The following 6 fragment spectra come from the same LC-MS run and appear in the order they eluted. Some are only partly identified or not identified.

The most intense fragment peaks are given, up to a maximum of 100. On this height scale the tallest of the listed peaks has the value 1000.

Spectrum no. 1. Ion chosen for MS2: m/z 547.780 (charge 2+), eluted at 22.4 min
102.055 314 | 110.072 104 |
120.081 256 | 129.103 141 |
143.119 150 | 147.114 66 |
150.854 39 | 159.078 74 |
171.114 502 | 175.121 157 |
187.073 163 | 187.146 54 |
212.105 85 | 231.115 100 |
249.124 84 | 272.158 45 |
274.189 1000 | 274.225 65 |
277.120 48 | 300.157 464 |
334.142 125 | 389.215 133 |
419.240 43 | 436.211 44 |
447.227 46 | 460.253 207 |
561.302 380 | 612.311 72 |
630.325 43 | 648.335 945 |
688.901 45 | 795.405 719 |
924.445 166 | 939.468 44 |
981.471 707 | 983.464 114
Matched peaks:
274.189,y2
648.335,y6
795.405,y7
981.471,y9
171.114,b2
300.157,b3
561.302,y5
102.055,imm E
120.081,imm F
460.253,y4
924.445,y8
187.073,internal GE
175.121,y1
143.119,a2
389.215,y3
334.142,internal GEF
249.124,internal EF-CO
159.078,internal GE-CO
277.120,internal EF
447.227,b4
630.325,y6-H2O
ID: LGEFSTAN[Deamidated]VR (0.99)
Modifications: deamidation on N8
Observed mass: 1093.545 Da

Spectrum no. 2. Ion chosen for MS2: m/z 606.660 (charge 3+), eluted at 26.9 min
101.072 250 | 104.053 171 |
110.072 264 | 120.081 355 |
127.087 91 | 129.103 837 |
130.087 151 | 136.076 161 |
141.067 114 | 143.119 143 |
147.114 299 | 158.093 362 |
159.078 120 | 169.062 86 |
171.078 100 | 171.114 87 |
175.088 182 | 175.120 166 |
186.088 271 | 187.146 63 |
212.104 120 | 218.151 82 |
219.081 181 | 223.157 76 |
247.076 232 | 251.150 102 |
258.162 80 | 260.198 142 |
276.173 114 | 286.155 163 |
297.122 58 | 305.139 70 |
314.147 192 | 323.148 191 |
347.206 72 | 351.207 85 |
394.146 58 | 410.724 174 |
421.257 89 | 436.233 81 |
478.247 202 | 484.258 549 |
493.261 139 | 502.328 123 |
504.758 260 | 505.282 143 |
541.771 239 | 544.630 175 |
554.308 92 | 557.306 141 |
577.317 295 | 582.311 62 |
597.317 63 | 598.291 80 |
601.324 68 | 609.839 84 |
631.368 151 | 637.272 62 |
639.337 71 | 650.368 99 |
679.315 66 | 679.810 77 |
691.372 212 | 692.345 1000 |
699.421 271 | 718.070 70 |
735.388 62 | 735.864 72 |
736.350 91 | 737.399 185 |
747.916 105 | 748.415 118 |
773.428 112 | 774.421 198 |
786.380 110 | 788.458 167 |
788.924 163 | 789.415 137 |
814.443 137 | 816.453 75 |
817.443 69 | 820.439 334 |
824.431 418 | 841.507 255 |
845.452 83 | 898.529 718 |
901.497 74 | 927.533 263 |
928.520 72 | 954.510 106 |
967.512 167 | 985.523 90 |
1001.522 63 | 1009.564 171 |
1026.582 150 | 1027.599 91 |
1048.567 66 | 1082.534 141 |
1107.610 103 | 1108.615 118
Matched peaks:
129.103,y1-H2O
158.093,a2
120.081,imm F
147.114,y1
186.088,b2
110.072,imm H
101.072,imm Q
691.372,y12^2+
323.148,b3
544.630,y14^3+
104.053,imm M
136.076,imm Y
130.087,y1-NH3
748.415,y13^2+ 13C
747.916,y13^2+
169.062,b2-NH3
609.839,y11^2+
218.151,y2
436.233,b4
901.497,y8
305.139,b3-H2O
601.324,y11-NH3^2+
1048.567,y9
ID: GQHLYGLFEARPVMAK at M+1 (0.98)
Modifications: none
Observed mass: 1816.958 Da (M+1 peak)

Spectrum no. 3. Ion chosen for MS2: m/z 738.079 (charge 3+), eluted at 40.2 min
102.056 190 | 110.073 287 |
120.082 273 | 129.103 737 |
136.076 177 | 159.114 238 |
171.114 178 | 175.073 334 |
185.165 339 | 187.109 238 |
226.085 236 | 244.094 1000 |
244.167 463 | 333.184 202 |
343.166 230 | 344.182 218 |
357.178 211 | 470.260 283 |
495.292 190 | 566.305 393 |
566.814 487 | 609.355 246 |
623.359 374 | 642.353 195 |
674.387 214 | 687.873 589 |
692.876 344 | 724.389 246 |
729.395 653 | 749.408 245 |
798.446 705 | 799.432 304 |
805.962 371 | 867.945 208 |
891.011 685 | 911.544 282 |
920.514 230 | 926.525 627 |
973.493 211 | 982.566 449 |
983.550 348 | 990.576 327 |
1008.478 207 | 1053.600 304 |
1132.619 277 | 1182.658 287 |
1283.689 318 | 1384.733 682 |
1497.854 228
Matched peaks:
244.094,b3-H2O
129.103,y1-H2O
798.446,y7
891.011,y17^2+
1384.733,y13
926.525,y18^2+
244.167,y2
982.566,y9
805.962,y15^2+
692.876,y13^2+
175.073,b2
1283.689,y12
1053.600,y10
1182.658,y11
470.260,y4
911.544,y8
749.408,y14^2+
187.109,y3^2+
343.166,b4-H2O
920.514,b19^2+
1497.854,y14
642.353,y12^2+
102.056,imm E
171.114,internal VA
ID: SSSVAGLLLTTEAAIAEKPEPK (0.99)
Modifications: none
Observed mass: 2211.215 Da

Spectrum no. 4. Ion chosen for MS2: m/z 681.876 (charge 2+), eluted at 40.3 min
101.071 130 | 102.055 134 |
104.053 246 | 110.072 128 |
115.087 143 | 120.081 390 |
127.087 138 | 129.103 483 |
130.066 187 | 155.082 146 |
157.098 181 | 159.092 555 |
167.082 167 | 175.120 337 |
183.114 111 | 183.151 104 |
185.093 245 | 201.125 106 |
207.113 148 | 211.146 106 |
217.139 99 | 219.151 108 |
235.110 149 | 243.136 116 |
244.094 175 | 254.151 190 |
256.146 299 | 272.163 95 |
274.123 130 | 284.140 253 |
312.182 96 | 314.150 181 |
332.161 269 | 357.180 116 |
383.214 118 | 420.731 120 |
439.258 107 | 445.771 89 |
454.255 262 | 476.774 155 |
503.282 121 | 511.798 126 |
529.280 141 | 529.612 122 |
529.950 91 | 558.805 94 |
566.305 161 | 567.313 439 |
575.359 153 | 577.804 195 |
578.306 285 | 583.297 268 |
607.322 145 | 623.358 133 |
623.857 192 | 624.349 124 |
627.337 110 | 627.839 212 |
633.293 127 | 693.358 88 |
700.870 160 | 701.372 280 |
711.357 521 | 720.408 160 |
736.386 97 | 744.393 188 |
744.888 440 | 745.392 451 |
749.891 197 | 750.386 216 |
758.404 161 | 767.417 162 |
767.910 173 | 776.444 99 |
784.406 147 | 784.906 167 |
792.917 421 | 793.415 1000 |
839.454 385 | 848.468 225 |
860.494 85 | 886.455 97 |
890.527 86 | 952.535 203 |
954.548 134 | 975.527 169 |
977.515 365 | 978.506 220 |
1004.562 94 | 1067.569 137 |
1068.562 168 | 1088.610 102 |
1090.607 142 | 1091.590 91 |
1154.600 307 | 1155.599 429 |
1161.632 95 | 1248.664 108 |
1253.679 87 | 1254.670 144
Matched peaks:
120.081,imm F
977.515,y8
175.120,y1
848.468,y7
254.151,b3-H2O
720.408,y6
607.322,y5
102.055,imm E
101.071,imm Q
183.114,b2-H2O
1248.664,y11
201.125,b2
272.163,b3
1161.632,y10
ID: ISALEQLDFLGR at M+1 (0.90)
Modifications: none
Observed mass: 1361.737 Da (M+1 peak)

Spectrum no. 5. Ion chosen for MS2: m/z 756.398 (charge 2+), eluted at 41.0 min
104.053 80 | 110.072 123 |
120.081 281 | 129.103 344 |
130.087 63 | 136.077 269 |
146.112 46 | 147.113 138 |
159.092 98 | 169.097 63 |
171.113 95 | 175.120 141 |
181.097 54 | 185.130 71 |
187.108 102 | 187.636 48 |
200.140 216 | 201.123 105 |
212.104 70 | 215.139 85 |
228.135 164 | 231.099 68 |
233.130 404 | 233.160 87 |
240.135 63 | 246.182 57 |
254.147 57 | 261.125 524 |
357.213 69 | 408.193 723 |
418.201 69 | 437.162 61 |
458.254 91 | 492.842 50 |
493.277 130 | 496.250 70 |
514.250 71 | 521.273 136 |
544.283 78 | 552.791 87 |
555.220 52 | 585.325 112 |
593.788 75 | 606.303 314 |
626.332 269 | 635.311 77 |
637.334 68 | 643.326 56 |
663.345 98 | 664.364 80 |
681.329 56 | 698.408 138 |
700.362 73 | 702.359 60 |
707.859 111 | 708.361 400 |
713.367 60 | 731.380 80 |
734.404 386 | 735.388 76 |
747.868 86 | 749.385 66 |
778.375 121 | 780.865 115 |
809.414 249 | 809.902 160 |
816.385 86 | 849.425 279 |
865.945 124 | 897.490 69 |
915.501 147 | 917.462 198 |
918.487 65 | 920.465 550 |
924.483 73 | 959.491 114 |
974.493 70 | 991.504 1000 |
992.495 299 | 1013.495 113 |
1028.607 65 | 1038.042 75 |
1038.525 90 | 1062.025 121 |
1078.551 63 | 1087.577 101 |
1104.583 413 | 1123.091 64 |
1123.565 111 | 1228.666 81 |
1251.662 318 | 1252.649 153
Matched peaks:
991.504,y10
408.193,b3
920.465,y9
261.125,b2
1104.583,y11
233.130,a2
734.404,y7
1251.662,y12
606.303,y6
120.081,imm F
849.425,y8
626.332,y12^2+
136.077,imm Y
175.120,y1
521.273,b4
778.375,b7
707.859,y13^2+
187.108,internal VS
1087.577,y11-NH3
663.345,b6
552.791,y11^2+
747.868,precursor-NH3^2+
104.053,imm M
544.283,y11-NH3^2+
185.130,internal IA
496.250,y10^2+
169.097,internal VS-H2O
ID: PYFIAADKGGMVSR (0.90)
Modifications: none
Observed mass: 1510.781 Da

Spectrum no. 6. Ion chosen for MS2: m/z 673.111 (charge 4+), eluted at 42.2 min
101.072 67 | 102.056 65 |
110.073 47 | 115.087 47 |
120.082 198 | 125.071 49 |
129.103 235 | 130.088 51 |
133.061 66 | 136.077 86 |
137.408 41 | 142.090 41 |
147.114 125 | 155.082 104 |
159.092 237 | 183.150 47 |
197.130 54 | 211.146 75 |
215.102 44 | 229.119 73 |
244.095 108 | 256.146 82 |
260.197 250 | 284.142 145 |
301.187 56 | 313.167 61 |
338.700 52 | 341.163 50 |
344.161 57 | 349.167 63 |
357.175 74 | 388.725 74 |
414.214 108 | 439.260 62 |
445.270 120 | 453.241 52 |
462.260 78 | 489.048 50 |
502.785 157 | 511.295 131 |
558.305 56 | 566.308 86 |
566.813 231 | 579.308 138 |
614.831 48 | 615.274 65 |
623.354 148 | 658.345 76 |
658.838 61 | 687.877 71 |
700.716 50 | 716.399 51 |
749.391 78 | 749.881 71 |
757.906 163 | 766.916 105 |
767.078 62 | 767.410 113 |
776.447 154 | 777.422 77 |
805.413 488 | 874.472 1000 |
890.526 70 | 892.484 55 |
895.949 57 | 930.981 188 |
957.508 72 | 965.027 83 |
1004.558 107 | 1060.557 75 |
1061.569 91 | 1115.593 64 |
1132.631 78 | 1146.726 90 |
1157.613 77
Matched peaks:
874.472,y8
260.197,y2
159.092,imm W
129.103,y1-H2O
566.813,b10^2+
120.082,imm F
757.906,b14-H2O^2+
502.785,b9^2+
776.447,b7
623.354,b11^2+
284.142,internal PW
579.308,y10^2+
147.114,y1
445.270,b8^2+
767.410,b14^2+ 13C
244.095,internal DQ
1004.558,b9
766.916,b14^2+
155.082,internal GP
1061.569,y9 13C
566.308,b5
256.146,internal PW-CO
1132.631,b10
462.260,y4
1157.613,y10
777.422,y7
658.345,y12^2+
211.146,internal PL
1060.557,y9
388.725,b7^2+
229.119,internal LD
687.877,b12^2+
101.072,imm Q
102.056,imm E
1115.593,b10-NH3
439.260,internal PLLD
558.305,b10-NH3^2+
130.088,y1-NH3
341.163,internal GPW
183.150,internal PL-CO
110.073,imm H
ID: AKHQTPLLDQLETGPWPS[Dehydrated]FVSDIK (0.75) or AKHQTPLLDQLETGPWPSFVSD[Dehydrated]IK (0.05) or AKHQTPLLDQLETGPWPSFVS[Dehydrated]DIK (0.05)
The site of the modification is ambiguous.
Observed mass: 2688.415 Da

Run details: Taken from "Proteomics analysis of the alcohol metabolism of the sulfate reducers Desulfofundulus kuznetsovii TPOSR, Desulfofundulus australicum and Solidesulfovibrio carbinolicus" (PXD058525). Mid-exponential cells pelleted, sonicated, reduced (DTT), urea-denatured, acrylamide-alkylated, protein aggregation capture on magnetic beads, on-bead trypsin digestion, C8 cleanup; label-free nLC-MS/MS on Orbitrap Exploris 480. Sample conditions: material: cells; genotype: wild type; treatment: electron donor: methanol; dose: 20 mM; medium: sulfate basal medium with cobalt and vitamin B12; time: mid-exponential phase. The proteins underwent trypsin digestion. Instrument used: Orbitrap Exploris 480. Fragmentation used: HCD.